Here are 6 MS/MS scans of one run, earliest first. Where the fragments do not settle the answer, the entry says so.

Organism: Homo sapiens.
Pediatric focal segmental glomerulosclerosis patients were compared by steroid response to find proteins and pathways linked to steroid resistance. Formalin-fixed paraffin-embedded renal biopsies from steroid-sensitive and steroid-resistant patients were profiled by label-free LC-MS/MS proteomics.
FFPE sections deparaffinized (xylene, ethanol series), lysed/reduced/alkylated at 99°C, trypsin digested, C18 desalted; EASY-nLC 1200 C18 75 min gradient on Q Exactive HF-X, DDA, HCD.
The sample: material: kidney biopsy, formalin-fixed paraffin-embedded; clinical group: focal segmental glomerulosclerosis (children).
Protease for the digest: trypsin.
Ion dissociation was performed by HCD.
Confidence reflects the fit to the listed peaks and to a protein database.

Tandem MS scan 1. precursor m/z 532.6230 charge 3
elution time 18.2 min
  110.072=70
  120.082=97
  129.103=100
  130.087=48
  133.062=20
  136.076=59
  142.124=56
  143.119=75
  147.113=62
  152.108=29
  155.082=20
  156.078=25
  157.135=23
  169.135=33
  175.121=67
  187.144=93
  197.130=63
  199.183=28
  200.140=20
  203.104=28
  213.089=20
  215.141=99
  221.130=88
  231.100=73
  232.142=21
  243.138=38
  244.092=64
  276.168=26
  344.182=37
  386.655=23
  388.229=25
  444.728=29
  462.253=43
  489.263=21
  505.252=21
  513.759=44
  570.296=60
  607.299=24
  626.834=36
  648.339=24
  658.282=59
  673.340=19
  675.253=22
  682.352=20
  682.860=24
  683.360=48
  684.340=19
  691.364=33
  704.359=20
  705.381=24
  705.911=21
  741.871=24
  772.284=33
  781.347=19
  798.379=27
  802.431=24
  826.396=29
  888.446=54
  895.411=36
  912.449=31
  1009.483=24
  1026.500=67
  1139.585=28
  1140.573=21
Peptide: LTEIINTQH(+57.02)ENVK - 75%
Neutral mass: 1594.847 Da
Matched peaks: 147.113 (y1), 489.263 (y4), 683.360 (y5), 912.449 (y7), 1026.500 (y8), 513.759 (y8^2+), 1139.585 (y9), 570.296 (y9^2+), 626.834 (y10^2+), 691.364 (y11^2+), 741.871 (y12^2+), 215.141 (b2), 344.182 (b3), 129.103 (y1-18), 130.087 (y1-17), 895.411 (y7-17), 1009.483 (y8-17), 682.352 (y11-18^2+), 197.130 (b2-18), 187.144 (a2), 110.072 (immonium H), 682.860 (y11-18^2+ iso1)

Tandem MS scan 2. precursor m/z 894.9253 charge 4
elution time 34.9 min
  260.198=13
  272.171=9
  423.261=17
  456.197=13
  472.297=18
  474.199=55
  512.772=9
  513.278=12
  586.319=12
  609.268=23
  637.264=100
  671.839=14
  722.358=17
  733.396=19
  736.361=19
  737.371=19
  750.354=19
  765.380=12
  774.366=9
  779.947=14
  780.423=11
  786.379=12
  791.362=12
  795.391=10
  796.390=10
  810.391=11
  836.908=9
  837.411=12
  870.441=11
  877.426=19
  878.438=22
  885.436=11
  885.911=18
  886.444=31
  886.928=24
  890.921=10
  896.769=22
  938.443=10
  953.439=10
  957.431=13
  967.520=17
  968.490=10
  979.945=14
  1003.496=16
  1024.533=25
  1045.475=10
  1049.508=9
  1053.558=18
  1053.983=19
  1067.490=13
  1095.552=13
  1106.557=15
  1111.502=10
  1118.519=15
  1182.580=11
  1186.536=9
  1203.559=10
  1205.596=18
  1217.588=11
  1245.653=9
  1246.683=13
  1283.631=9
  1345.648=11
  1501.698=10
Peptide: GLTEGLH(+57.02)GFHVHEFGDNTAGC(+57.02)TSAGPHFNPLSR - 25% / (+57.02)-GLTEGLHGFHVHEFGDNTAGC(+57.02)TSAGPHFNPLSR - 20% / GLTEGLHGFH(+57.02)VHEFGDNTAGC(+57.02)TSAGPHFNPLSR - 15% / GLTEGLHGFHVH(+57.02)EFGDNTAGC(+57.02)TSAGPHFNPLSR - 5%
The site of the modification is ambiguous.
Neutral mass: 3575.672 Da
Matched peaks (top candidate): 472.297 (y4), 586.319 (y5), 733.396 (y6), 870.441 (y7), 967.520 (y8), 1024.533 (y9), 512.772 (y9^2+), 1095.552 (y10), 1182.580 (y11), 1283.631 (y12), 722.358 (y13^2+), 786.379 (y15^2+), 836.908 (y16^2+), 979.945 (y19^2+), 1186.536 (y22^2+), 791.362 (y22^3+), 765.380 (b7), 1106.557 (b10), 1205.596 (b11), 671.839 (b12^2+), 736.361 (b13^2+), 1067.490 (b20^2+), 886.928 (b16-18^2+), 837.411 (y16^2+ iso1)

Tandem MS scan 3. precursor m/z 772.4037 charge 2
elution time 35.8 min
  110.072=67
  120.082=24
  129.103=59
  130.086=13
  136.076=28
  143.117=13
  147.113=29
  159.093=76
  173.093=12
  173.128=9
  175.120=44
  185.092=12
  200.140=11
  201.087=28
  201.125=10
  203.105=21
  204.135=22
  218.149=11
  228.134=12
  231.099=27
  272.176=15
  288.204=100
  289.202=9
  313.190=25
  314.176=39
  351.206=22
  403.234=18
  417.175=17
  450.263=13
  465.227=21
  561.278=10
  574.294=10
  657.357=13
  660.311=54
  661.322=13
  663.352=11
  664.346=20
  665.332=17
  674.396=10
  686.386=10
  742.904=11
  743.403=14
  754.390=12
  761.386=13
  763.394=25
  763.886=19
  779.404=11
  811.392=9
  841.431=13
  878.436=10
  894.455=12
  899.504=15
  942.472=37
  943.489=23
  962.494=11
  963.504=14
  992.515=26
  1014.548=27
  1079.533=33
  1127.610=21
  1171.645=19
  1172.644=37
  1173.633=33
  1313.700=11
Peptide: TEWLDGK(+27.99)HVVFGK - 85%
Modifications: formylation on K7
From protein: Peptidyl-prolyl cis-trans isomerase A (PPIA, P62937)
Location: 119-131
Neutral mass: 1542.793 Da
Stretches of unproven order: T1-E2, G6-K7, H8-V9
Matched peaks: 147.113 (y1), 204.135 (y2), 351.206 (y3), 450.263 (y4), 686.386 (y6), 899.504 (y8), 1014.548 (y9), 1127.610 (y10), 1313.700 (y11), 657.357 (y11^2+), 231.099 (b2), 417.175 (b3), 129.103 (y1-18), 130.086 (y1-17), 203.105 (a2), 763.394 (precursor-18^2+), 763.886 (precursor-17^2+), 403.234 (VVFG internal), 110.072 (immonium H), 120.082 (immonium F), 159.093 (immonium W)

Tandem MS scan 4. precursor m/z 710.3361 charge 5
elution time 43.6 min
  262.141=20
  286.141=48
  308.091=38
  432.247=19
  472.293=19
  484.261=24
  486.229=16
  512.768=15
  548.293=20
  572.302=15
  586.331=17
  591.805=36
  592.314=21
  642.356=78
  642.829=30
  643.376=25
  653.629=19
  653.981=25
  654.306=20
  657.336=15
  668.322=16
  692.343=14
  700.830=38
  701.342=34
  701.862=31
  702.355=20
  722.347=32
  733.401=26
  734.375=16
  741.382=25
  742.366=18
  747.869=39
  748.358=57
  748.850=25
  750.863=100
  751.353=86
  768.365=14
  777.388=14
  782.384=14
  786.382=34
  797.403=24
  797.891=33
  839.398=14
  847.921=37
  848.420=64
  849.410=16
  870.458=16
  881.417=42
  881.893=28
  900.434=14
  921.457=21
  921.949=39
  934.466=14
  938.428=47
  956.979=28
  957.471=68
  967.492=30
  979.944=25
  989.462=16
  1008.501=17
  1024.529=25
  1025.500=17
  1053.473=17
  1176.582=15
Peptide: (+27.99)-GLTEGLHGFHVHEFGDNTAGC(+57.02)TSAGPHFNPLSR - 75%
Neutral mass: 3546.644 Da
Matched peaks: 472.293 (y4), 586.331 (y5), 733.401 (y6), 870.458 (y7), 967.492 (y8), 484.261 (y8^2+), 1024.529 (y9), 512.768 (y9^2+), 548.293 (y10^2+), 591.805 (y11^2+), 722.347 (y13^2+), 750.863 (y14^2+), 786.382 (y15^2+), 979.944 (y19^2+), 653.629 (y19^3+), 1053.473 (y20^2+), 486.229 (b5), 1176.582 (b11), 657.336 (b12^2+), 881.417 (b16^2+), 938.428 (b17^2+)

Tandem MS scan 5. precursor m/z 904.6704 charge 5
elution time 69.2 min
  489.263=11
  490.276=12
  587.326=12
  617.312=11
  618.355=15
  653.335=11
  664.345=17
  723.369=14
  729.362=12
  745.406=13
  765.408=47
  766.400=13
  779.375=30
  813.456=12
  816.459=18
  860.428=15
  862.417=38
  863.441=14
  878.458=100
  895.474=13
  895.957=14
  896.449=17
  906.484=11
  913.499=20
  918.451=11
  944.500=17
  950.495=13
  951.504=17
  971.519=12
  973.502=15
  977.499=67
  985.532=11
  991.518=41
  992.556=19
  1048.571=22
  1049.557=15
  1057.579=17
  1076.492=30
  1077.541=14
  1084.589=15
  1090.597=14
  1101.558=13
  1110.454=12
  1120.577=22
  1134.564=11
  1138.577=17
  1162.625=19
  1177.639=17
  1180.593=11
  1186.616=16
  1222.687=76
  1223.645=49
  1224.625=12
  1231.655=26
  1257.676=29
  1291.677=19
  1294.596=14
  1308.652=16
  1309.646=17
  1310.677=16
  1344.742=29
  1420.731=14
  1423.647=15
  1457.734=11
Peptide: LGEHNIDVLE(+14.02)GNE(+14.02)QFINAAKIITHPNFNGNTLDNDIM(+15.99)LIK - 15% / LGEHNIDVLEGNE(+14.02)QFINAAK(+14.02)IITHPNFNGNTLDNDIM(+15.99)LIK - 10% / LGEHNIDVLE(+14.02)GNEQFINAAK(+14.02)IITHPNFNGNTLDNDIM(+15.99)LIK - 10%
The site of the modification is ambiguous.
Neutral mass: 4518.316 Da
Matched peaks (top candidate): 977.499 (y8), 1090.597 (y9), 729.362 (y19^3+), 664.345 (b6), 779.375 (b7), 991.518 (b9), 1134.564 (b10), 653.335 (b12^2+), 862.417 (b15^2+), 1420.731 (b38^3+), 913.499 (y8-64), 860.428 (b8-18), 973.502 (b9-18)

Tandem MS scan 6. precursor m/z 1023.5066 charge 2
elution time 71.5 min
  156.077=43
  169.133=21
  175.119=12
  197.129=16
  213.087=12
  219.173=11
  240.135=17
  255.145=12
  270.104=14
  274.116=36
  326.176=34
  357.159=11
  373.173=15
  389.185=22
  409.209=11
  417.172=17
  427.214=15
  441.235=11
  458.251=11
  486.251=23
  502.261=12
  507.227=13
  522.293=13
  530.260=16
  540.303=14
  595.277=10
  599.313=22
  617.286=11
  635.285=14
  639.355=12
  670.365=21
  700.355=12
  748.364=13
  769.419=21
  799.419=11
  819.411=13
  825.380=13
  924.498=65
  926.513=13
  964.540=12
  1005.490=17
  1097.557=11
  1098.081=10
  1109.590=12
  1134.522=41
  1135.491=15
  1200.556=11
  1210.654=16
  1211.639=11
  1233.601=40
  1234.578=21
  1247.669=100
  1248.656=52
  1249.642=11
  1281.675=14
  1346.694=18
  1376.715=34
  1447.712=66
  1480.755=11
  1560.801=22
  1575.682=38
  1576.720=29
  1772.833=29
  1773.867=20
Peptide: IC(+57.02)PVETLVEE(+57.02)AIQC(+57.02)AEK - 35%
Neutral mass: 2044.999 Da
Matched peaks: 507.227 (y4), 635.285 (y5), 748.364 (y6), 819.411 (y7), 1005.490 (y8), 1134.522 (y9), 1233.601 (y10), 617.286 (y10^2+), 1346.694 (y11), 1447.712 (y12)